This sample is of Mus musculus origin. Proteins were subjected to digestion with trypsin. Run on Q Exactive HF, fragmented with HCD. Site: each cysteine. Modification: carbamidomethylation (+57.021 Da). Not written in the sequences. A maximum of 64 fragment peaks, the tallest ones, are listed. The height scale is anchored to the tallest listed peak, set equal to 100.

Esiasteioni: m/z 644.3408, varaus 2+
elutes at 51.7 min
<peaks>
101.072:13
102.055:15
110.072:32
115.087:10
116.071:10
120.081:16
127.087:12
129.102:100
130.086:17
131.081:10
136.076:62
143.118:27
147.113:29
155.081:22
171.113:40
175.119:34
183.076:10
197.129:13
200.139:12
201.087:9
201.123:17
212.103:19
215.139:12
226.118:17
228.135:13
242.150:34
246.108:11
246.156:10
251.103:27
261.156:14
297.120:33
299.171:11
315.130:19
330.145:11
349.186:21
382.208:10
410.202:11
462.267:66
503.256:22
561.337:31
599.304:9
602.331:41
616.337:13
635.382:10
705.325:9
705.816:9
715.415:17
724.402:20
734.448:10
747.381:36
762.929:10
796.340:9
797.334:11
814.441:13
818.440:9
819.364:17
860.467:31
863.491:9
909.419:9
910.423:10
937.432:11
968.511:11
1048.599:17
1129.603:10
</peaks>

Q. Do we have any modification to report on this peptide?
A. Negative.

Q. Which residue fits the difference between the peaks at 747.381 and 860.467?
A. Here the gap is 113.086, a match for leucine or isoleucine (L/I) with its residue mass of 113.084.

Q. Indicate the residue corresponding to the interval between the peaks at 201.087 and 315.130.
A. The spacing of 114.043 matches asparagine (N), whose residue mass is 114.043.

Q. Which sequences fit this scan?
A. EANLLMQNLNK
Match probability: 99%
Runners-up: -

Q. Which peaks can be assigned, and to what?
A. 147.113 [y1]; 261.156 [y2]; 616.337 [y5]; 747.381 [y6]; 860.467 [y7]; 201.087 [b2]; 315.130 [b3]; 129.102 [y1-H2O]; 130.086 [y1-NH3]; 183.076 [b2-H2O]; 297.120 [b3-H2O]; 410.202 [b4-H2O]; 102.055 [a1]; 101.072 [imm. Q]
Likely co-fragmented peptide: VAAVGPAGAGEPVHLPQMVK, 3+, precursor 643.35. Ions: 171.113 [b2]; 242.150 [b3]; 602.331 [y5]; 715.415 [y6]; 1048.599 [y9]